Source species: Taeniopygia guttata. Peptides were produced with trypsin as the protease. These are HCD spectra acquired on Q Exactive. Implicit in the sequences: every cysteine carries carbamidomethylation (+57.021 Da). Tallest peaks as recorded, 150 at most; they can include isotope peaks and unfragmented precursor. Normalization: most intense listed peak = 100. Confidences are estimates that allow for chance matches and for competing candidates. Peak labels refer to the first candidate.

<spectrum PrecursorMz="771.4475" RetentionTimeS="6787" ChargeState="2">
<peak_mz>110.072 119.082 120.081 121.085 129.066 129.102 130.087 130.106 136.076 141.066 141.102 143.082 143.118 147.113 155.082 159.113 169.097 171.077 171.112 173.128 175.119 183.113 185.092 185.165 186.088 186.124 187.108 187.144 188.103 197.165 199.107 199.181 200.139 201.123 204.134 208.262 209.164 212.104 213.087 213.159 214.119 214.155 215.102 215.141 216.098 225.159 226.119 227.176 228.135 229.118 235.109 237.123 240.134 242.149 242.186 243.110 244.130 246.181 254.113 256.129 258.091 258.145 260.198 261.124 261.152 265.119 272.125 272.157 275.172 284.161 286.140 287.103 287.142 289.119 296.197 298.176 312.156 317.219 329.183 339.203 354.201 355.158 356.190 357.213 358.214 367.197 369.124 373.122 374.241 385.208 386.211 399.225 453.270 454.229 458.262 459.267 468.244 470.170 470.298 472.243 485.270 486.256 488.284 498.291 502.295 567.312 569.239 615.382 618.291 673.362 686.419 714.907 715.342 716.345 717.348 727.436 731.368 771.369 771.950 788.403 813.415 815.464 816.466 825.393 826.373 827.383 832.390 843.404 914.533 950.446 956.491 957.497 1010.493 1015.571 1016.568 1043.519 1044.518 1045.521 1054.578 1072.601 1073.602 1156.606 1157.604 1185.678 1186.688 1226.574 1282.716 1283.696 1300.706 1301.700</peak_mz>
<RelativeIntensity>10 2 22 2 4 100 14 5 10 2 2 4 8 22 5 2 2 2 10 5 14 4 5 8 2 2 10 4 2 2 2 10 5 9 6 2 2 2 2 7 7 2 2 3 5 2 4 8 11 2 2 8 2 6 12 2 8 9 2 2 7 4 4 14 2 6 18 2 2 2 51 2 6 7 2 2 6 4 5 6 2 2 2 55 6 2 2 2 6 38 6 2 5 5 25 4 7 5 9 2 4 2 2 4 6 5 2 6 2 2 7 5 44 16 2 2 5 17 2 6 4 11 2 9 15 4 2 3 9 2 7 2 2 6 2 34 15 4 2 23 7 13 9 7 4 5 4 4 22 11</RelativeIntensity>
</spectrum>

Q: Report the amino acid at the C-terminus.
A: It is lysine (K).

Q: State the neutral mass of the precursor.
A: Mass (neutral) 1540.880 Da, computed as (m/z − 1.00728) × 2.

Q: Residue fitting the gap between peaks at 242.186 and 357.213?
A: Here the gap is 115.027, a match for aspartate (D) with its residue mass of 115.027.

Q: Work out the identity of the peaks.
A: 147.113 y1+; 260.198 y2+; 374.241 y3+; 502.295 y4+; 615.382 y5+; 686.419 y6+; 815.464 y7+; 914.533 y8+; 1015.571 y9+; 1072.601 y10+; 1185.678 y11+; 1300.706 y12+; 714.907 y13++; 242.186 b2+; 357.213 b3+; 470.298 b4+; 727.436 b7+; 1282.716 b12+; 129.102 y1-H2O+; 130.087 y1-NH3+; 485.270 y4-NH3+; 399.225 y7-H2O++; 1054.578 y10-H2O+; 1283.696 y12-NH3+; 225.159 b2-NH3+; 339.203 b3-H2O+; 453.270 b4-NH3+; 240.134 internal GTV-H2O; 258.145 internal GTV; 356.190 internal LQN; 130.106 y1-H2O+ iso1; 358.214 b3+ iso1; 816.466 y7+ iso1; 1016.568 y9+ iso1; 1073.602 y10+ iso1; 1186.688 y11+ iso1; 1301.700 y12+ iso1

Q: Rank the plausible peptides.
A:
* IKDLGTVEALQNLK, 99%
Further peaks fit a co-eluting peptide: LGDVISIQPCPDVK, charge 2, m/z 770.91; its peaks: 171.112 b2+; 246.181 y2+; 286.140 b3+; 385.208 b4+; 458.262 y4+; 498.291 b5+; 618.291 y5+; 715.342 y6+; 843.404 y7+; 956.491 y8+; 1043.519 y9+; 1156.606 y10+